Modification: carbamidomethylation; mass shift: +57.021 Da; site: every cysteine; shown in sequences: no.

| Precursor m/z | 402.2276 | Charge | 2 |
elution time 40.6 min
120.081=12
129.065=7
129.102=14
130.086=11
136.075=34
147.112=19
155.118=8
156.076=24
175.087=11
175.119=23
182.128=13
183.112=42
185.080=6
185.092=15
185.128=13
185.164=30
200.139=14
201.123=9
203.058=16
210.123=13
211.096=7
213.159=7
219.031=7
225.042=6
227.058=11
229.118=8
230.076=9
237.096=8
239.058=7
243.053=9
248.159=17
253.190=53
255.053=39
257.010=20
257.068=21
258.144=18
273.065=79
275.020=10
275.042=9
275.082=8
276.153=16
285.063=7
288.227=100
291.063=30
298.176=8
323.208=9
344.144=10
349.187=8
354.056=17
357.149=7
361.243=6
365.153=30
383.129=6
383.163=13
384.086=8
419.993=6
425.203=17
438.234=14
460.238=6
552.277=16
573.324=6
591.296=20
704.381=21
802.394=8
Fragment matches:
y1 +K 147.112
y2 +T 248.159
y3 +L 361.243
y5 +DD 591.296
y6 +L 704.381
b2 +VL 213.159
y1-18 129.102
y1-17 130.086
b4-18 425.203
a2 185.164
Peptide call: VLDDLTK - probable
PTMs: none
Formula: C35H62N8O13
Mass error: -3.7 ppm
Protein match: E3 ubiquitin-protein ligase listerin (LTN1, O94822)
Location: 701-707
Stretches of unproven order: none

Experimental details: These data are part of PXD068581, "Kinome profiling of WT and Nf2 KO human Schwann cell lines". The biological source of the sample is Homo sapiens. Sample details: strain: hTERT ipn02.3 2lambda Schwann cell line; material: cultured Schwann cells; genotype: NF2 knockout; clone: NF2 knockout clone 3; medium: DMEM with 10% fetal bovine serum; extract: multiplexed kinase inhibitor bead (MIB) enrichment. Protease for the digest: trypsin. Instrument and fragmentation method: Q Exactive HF, HCD.